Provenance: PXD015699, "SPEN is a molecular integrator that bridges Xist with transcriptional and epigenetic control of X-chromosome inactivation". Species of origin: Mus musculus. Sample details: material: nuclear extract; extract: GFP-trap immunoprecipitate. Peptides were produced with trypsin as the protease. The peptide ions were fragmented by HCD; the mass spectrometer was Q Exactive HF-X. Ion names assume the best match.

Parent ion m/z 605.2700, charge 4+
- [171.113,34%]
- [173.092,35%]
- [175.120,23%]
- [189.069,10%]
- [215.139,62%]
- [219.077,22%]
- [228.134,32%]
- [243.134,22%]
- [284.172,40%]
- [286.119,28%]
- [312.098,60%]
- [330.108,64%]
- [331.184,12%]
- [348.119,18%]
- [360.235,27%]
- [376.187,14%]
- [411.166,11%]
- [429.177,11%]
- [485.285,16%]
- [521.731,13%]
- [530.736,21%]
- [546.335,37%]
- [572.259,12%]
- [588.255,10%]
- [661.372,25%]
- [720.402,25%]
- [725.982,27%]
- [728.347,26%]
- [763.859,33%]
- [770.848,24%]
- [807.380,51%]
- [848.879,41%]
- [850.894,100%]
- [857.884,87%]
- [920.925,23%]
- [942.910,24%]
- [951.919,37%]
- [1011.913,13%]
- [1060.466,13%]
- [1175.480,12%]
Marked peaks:
ion	m/z
a2	215.139
y2	284.172
y19^3	725.982
b2	243.134
y9^2	530.736
y9-18^2	521.731
y9	1060.466
y10^2	588.255
Match: LEDDRAWQGTADGGMMERDHK, probability 0.60